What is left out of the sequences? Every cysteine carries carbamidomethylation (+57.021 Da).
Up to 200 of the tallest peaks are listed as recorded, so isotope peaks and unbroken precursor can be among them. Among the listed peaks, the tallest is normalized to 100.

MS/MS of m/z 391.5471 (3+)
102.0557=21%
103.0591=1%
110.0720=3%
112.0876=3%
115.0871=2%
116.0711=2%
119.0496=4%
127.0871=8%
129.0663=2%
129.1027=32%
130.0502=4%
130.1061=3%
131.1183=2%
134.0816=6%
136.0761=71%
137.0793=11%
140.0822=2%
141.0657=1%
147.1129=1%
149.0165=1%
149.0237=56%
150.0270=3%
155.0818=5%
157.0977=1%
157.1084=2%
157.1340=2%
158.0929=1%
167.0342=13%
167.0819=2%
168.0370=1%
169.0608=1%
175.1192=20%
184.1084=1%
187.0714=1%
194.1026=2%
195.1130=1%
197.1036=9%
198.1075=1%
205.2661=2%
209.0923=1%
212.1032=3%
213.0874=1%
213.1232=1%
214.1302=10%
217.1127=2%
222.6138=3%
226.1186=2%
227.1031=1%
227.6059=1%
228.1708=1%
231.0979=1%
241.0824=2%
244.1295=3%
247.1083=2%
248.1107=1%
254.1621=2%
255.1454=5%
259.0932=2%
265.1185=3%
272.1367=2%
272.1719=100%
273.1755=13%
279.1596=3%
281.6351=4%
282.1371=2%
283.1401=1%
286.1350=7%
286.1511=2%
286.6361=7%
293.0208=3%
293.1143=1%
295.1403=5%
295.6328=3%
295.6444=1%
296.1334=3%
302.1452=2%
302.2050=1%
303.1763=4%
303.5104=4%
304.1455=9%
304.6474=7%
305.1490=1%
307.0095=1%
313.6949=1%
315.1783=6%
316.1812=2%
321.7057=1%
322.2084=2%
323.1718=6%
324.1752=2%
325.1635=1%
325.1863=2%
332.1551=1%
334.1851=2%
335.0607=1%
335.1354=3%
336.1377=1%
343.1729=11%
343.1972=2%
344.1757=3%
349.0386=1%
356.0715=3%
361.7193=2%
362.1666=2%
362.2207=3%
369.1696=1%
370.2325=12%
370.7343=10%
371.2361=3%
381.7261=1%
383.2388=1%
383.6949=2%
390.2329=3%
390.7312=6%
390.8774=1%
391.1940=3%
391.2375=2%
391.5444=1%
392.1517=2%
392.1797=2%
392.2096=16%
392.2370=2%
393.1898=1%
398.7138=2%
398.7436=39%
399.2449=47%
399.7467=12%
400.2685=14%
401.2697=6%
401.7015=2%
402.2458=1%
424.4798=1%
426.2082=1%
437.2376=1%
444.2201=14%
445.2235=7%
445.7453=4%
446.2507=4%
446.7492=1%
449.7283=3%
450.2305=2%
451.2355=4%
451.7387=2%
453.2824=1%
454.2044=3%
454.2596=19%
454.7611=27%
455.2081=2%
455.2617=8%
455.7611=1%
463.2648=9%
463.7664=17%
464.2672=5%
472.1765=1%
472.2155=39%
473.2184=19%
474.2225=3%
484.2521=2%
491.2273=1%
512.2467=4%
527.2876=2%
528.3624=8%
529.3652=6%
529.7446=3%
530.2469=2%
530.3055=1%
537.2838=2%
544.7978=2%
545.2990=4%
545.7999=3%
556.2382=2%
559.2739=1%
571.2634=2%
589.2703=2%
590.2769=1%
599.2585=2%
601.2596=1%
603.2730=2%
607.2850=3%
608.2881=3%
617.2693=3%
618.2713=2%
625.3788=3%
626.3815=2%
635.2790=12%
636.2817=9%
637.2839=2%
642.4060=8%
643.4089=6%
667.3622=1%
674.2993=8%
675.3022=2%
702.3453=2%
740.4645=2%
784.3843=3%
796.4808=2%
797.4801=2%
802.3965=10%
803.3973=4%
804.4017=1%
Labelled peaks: 175.1192 y1 +R, 272.1719 y2 +P, 194.1026 y3²⁺ +D, 603.2730 y5 +ES, 302.1452 y5²⁺, 702.3453 y6 +V, 537.2838 y9²⁺ +KDK, 228.1708 b2 +VK, 343.1972 b3 +D, 451.2355 b8²⁺, 157.1084 y1-H2O, 158.0929 y1-NH3, 254.1621 y2-H2O, 255.1454 y2-NH3, 325.1863 b3-H2O, 453.2824 b4-H2O, 391.5444 parent³⁺, 102.0557 imm. E, 112.0876 imm. R-NH3, 103.0591 imm. E isotope, 273.1755 y2 isotope, 451.7387 b8²⁺ isotope
Candidates:
1. VKDKVESDPR [99%]
PTMs: none
Precursor mass error: -0.2 ppm
Cleavages seen: 8 of 9
From protein: Transcription elongation regulator 1 (TCERG1, O14776)
Protein positions: 817-826
Order taken from the database: E6-S7
Further peaks fit a co-eluting peptide: GREEYEGPNKKPR (4+, m/z 390.70): 214.1302 b2, 343.1729 b3, 400.2685 y3, 472.2155 b4, 528.3624 y4, 635.2790 b5, 642.4060 y5, 796.4808 y7

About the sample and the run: In terms of species, the sample is from Homo sapiens. The proteins were cleaved with trypsin. Frag. method: HCD.